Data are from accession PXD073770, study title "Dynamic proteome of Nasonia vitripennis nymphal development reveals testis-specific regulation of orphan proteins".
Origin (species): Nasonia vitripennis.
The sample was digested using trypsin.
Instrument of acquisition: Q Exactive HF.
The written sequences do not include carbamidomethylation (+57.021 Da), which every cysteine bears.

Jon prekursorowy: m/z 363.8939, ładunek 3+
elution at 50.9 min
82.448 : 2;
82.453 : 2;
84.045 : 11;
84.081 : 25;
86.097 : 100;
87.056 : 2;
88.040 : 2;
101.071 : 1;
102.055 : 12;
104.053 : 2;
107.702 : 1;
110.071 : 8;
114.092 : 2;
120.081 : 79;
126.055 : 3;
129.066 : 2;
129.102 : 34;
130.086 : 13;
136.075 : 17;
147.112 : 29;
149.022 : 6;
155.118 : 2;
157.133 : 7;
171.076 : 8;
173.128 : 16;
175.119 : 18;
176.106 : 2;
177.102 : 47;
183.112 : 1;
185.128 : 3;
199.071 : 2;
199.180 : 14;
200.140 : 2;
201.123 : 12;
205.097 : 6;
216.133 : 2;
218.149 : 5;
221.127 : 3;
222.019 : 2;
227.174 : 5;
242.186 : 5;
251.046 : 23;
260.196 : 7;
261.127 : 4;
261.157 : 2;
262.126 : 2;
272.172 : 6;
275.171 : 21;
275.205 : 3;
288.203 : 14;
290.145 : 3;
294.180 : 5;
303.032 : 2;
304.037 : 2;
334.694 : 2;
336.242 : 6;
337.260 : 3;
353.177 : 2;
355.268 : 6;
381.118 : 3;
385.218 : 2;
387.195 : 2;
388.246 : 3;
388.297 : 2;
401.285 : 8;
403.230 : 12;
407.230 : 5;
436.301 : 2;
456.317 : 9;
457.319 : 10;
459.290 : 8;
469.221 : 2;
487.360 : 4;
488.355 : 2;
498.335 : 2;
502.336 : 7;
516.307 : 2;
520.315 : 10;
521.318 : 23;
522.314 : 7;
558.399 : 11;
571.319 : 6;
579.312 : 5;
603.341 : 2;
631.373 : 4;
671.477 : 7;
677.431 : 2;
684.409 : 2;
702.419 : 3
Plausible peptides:
#1 KLLFEAIGAK (confidence 99%)
Modified residues: none | Monoisotopic mass: 1088.6594 Da | Explained intensity: 48% | Bonds covered: 8 of 9 | Protein match: Neurochondrin-like protein (103316962, A0A7M7M241) | Location: 51-60 | Organism: Nasonia vitripennis | Neutral mass: 1088.660 Da | Order taken from the database: K1-L2
Peak annotations:
imm E-H2O: 84.045
imm K-NH3: 84.081
imm L/I: 86.097
imm E: 102.055
imm F: 120.081
y1-H2O: 129.102
y1-NH3: 130.086
y1: 147.112
y2-H2O: 200.140
y2-NH3: 201.123
y2: 218.149
b2: 242.186
y3: 275.171
b3-H2O: 337.260
b3: 355.268
y5: 459.290
b4: 502.336
b5: 631.373
b6-H2O: 684.409
b6: 702.419